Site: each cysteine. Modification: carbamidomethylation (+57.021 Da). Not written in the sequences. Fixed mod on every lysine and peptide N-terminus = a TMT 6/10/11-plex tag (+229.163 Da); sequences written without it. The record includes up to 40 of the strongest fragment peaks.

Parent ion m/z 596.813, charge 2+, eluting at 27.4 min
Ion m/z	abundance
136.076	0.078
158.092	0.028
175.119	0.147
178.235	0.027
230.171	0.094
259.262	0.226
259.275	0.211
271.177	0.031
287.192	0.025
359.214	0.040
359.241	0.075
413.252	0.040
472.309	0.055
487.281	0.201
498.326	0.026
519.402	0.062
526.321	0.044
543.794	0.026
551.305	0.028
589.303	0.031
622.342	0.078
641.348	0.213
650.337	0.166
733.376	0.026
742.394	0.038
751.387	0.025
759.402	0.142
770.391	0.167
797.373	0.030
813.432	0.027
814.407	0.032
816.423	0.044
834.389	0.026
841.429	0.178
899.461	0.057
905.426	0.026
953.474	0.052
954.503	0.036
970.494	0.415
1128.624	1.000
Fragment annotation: 158.092 y1-NH3, 175.119 y1, 230.171 whole tag, 271.177 y2-NH3, 287.192 b1, 359.241 y3, 526.321 b4-CH4SO, 641.348 b5-CH4SO, 759.402 y7, 770.391 b6-CH4SO, 834.389 b6, 841.429 b7-CH4SO, 905.426 b7
Putative peptide: GM(ox)GVDEALR (90%)
PTMs: oxidation on M2
Theoretical neutral mass: 1191.6121 Da
Matched intensity: 28%
Bond coverage: 5 of 8
Source protein: GTPase Obg (obg, P20964)
Position in protein: 399-407
Species: Bacillus subtilis
Observed mass: 1191.611 Da
Residues whose order the peaks leave open: G3-E6

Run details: The analysed material came from Bacillus subtilis PY79. Sample details: strain: PY79; material: mature spores; extract: high pH reversed-phase peptide fraction; fraction: 1. Cleaved with trypsin. Mass spectrometer: Orbitrap Fusion.